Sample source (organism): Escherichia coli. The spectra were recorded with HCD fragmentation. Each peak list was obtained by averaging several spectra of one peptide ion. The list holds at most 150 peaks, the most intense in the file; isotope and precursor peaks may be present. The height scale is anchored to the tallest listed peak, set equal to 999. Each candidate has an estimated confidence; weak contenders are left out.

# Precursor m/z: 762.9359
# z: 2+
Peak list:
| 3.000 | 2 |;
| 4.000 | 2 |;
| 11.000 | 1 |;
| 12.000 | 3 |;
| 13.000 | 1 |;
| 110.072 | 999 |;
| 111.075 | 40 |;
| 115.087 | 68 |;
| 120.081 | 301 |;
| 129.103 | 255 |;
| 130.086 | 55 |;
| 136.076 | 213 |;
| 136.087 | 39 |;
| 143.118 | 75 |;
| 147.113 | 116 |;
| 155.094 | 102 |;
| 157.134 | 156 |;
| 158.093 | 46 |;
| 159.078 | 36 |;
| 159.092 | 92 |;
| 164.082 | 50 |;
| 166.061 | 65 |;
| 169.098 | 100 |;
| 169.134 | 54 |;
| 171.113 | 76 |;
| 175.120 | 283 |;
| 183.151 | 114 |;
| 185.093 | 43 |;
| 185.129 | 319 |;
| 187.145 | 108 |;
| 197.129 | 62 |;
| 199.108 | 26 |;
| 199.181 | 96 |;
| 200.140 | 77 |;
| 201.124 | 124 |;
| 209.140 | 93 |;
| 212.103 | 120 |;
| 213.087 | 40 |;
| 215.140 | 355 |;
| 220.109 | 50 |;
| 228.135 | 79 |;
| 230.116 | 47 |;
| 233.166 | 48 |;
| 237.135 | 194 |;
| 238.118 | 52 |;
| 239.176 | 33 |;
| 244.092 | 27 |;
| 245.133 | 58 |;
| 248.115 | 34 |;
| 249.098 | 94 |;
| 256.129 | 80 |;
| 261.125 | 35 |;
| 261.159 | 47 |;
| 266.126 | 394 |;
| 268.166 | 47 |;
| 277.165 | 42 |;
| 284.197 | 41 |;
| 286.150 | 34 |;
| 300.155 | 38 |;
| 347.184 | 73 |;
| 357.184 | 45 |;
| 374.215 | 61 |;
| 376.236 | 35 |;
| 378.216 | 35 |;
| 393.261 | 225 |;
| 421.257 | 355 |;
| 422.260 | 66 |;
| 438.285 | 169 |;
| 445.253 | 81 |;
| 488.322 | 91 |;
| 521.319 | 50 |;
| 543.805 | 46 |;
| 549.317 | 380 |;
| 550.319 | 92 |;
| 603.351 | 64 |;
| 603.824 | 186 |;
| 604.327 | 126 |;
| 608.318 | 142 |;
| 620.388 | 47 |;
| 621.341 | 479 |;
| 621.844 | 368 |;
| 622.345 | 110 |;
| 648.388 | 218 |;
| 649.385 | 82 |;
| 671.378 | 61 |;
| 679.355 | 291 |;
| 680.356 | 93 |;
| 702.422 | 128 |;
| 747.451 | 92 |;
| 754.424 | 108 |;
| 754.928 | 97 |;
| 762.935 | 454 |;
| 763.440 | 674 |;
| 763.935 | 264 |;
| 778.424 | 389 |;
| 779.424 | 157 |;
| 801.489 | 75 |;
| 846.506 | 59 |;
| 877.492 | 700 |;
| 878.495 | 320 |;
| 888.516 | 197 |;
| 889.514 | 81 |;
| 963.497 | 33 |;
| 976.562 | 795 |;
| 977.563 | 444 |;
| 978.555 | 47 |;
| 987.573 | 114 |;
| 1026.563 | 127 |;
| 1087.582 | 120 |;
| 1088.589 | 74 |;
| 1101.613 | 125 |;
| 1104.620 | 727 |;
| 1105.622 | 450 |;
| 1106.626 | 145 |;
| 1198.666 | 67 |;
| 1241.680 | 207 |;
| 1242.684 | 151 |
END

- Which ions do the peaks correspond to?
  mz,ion
175.120,y1 +R
374.215,y4 +AGA
445.253,y5 +A
608.318,y6 +Y
679.355,y7 +A
778.424,y8 +V
877.492,y9 +V
976.562,y10 +V
1104.620,y11 +Q
1241.680,y12 +H
621.341,y12^2
185.129,b2 +AL
284.197,b3 +V
421.257,b4 +H
549.317,b5 +Q
648.388,b6 +V
747.451,b7 +V
158.093,y1-NH3
286.150,y3-NH3
157.134,a2
393.261,a4
521.319,a5
620.388,a6
754.424,precursor-NH3^2
762.935,precursor^2
143.118,internal VA-CO
171.113,internal VA
200.140,internal QV-CO
209.140,internal VH-CO
228.135,internal QV
237.135,internal VH
266.126,internal HQ
110.072,immonium H
136.076,immonium Y
111.075,immonium H M+1
422.260,b4 M+1
550.319,b5 M+1
621.844,y12^2 M+1
622.345,y12^2 M+2
649.385,b6 M+1
680.356,y7 M+1
754.928,precursor-NH3^2 M+1
763.440,precursor^2 M+1
763.935,precursor^2 M+2
779.424,y8 M+1
878.495,y9 M+1
977.563,y10 M+1
978.555,y10 M+2
1105.622,y11 M+1
1106.626,y11 M+2
1242.684,y12 M+1

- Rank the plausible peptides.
  - ALVHQVVVAYAAGAR (firm)

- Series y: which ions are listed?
  y1, y4, y5, y6, y7, y8, y9, y10, y11 and y12.

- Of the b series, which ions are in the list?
  b2, b3, b4, b5, b6 and b7.

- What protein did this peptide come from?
  Large ribosomal subunit protein uL4 (rplD, P60723), residues 26 to 40.